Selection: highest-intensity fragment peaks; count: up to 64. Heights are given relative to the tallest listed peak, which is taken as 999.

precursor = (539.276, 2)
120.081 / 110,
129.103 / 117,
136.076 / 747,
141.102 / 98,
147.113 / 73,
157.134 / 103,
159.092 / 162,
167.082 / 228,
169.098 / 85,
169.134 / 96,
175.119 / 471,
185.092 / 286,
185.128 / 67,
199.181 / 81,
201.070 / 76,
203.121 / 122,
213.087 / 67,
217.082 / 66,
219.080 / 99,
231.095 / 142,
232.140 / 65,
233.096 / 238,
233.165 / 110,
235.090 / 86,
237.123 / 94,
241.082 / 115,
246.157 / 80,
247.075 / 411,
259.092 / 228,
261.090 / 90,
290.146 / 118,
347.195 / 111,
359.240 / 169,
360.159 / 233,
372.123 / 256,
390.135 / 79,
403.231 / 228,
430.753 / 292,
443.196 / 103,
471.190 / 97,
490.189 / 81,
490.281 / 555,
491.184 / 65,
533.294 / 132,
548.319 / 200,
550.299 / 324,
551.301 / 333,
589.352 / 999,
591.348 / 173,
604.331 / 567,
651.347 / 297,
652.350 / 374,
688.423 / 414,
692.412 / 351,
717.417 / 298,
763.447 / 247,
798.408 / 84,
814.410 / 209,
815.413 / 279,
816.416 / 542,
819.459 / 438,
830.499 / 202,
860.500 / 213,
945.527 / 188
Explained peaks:
mz,ion
175.119,y1 +R
246.157,y2 +A
359.240,y3 +L
490.281,y4 +M
589.352,y5 +V
688.423,y6 +V
819.459,y7 +M
259.092,b2 +EE
390.135,b3 +M
241.082,b2-H2O
372.123,b3-H2O
471.190,b4-H2O
231.095,a2
Rank 1: EEMVVMLAR (firm)
Mods: none
Molecular formula: C45H80N12O14S2
Theoretical neutral mass: 1076.5358 Da
Share of listed intensity explained: 29%
Cleavages seen: 7 of 8
Source protein: SLH domain-containing protein (Moth_2341, Q2RG12)
Protein positions: 469-477
Taxon: Moorella thermoacetica
Probably mixed in: MDLIASVAEK, 2+, precursor 538.79. Ions: y1 147.113, b2 247.075, y3 347.195, b3 360.159, y5 533.294, y6 604.331, y7 717.417, y8 830.499, y9 945.527

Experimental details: organism=Moorella thermoacetica ATCC 39073. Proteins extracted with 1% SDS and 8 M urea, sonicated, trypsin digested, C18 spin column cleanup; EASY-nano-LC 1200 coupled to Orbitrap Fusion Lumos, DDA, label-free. Recorded for this sample: strain: ATCC 39073. Proteins were digested with trypsin. MS instrument: Orbitrap Fusion Lumos | fragmentation: HCD.